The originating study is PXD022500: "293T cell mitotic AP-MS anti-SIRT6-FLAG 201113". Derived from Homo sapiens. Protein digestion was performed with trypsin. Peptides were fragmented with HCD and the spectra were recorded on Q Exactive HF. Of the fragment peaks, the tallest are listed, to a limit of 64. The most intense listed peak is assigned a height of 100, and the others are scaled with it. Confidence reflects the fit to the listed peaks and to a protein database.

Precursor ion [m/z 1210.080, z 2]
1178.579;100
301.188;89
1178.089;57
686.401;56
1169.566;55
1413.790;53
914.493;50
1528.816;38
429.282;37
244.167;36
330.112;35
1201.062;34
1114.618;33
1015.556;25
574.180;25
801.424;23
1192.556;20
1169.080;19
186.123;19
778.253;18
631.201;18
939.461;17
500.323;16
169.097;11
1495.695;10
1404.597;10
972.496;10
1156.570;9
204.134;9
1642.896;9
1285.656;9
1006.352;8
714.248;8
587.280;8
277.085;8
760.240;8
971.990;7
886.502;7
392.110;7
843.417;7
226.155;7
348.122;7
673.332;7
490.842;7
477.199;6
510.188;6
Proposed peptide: EAM(ox)EDGEIDGNKVTLDWAK(cam)PK
How sure: 40%
Next best: EAM(ox)EDGEIDGNKVTLDWAKPK(cam) [30%]
Measured neutral mass: 2418.145 Da
Ion assignments, assuming the first:
1178.579;100 ?
301.188;89 ?
1178.089;57 ?
686.401;56 y5
1169.566;55 ?
1413.790;53 y12
914.493;50 y7
1528.816;38 y13
429.282;37 y3
244.167;36 y2
330.112;35 b3-H2O
1201.062;34 parent-H2O^2+
1114.618;33 y9
1015.556;25 y8
574.180;25 b5-H2O
801.424;23 y6
1192.556;20 ?
1169.080;19 ?
186.123;19 ?
778.253;18 b7
631.201;18 b6-H2O
939.461;17 ?
500.323;16 y4
169.097;11 ?
1495.695;10 ?
1404.597;10 b13
972.496;10 y17^2+ 13C
1156.570;9 ?
204.134;9 ?
1642.896;9 ?
1285.656;9 ?
1006.352;8 b9
714.248;8 ?
587.280;8 ?
277.085;8 internal M(ox)E
760.240;8 b7-H2O
971.990;7 y17^2+
886.502;7 ?
392.110;7 internal M(ox)ED
843.417;7 ?
226.155;7 y2-H2O
348.122;7 b3
673.332;7 ?
490.842;7 ?
477.199;6 ?
510.188;6 ?